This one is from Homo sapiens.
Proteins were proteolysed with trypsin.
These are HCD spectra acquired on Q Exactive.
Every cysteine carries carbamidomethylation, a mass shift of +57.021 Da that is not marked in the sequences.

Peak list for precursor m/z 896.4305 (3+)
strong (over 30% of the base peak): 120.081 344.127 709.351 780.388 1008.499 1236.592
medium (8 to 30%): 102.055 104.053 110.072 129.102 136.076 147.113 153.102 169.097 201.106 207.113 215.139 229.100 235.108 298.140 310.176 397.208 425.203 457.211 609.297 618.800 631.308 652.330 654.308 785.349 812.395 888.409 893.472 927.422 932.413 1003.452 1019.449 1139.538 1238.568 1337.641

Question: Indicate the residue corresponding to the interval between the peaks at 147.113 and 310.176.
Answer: Gap of 163.063 observed, consistent with residue mass 163.063 for tyrosine (Y).

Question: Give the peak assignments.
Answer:
imm E	102.055
imm M	104.053
imm F	120.081
y(1)-H2O+	129.102
imm Y	136.076
y(1)+	147.113
PA internal	169.097
PM-CO internal	201.106
a(2)+	207.113
LT internal	215.139
PM internal	229.100
b(2)+	235.108
PAE internal	298.140
y(2)+	310.176
PMD internal	344.127
PAEV internal	397.208
y(3)+	425.203
PMDL internal	457.211
y(11)++	618.800
b(6)+	631.308
y(5)+	652.330
PAEVEQ internal	654.308
y(6)+	709.351
y(7)+	780.388
b(8)+	888.409
y(8)+	893.472
y(9)+	1008.499
b(9)+	1019.449
y(10)+	1139.538
y(11)+	1236.592
y(12)+	1337.641

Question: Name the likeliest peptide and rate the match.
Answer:
  FSPAEVEQMFALTPMDLAGNIDYK, probability 0.99